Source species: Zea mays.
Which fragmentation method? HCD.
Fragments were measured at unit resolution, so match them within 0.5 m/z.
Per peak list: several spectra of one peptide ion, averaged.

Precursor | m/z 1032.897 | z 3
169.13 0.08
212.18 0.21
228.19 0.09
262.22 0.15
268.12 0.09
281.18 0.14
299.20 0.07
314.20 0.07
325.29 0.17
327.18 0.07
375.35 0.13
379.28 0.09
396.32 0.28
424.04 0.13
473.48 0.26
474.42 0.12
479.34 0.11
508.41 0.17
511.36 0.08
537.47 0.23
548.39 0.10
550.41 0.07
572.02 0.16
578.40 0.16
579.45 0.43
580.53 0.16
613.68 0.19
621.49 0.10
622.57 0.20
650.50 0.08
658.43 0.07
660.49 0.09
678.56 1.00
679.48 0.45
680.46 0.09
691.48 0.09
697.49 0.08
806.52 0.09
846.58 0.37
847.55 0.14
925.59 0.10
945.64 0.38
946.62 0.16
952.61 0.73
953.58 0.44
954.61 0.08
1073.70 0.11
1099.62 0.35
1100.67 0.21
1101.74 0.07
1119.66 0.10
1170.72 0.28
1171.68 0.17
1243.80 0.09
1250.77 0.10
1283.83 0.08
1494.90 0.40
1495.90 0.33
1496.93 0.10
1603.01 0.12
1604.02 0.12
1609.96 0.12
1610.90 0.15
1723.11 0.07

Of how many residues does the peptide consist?
Number of residues: 29.

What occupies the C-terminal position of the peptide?
The residue is lysine (K).

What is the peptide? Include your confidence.
SVLHAAVPAVQSTLIDPNLAFPSFFVIDK 99%

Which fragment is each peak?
{"169.13": "b2-18", "262.22": "y2", "375.35": "y3", "424.04": "b9^2", "473.48": "b10^2", "474.42": "y4", "508.41": "b5", "537.47": "b11^2", "550.41": "y9^2", "579.45": "b6", "580.53": "b6+i", "621.49": "y5", "650.50": "a7", "660.49": "b7-18", "678.56": "b7", "679.48": "b7+i", "846.58": "b9", "847.55": "b9+i", "945.64": "b10", "946.62": "b10+i", "952.61": "y8", "953.58": "y8+i", "1073.70": "b11", "1099.62": "y9", "1100.67": "y9+i", "1170.72": "y10", "1171.68": "y10+i", "1243.80": "b13-18", "1250.77": "y23-18^2", "1283.83": "y11", "1494.90": "y13", "1495.90": "y13+i", "1603.01": "b16", "1604.02": "b16+i", "1609.96": "y14", "1723.11": "y15"}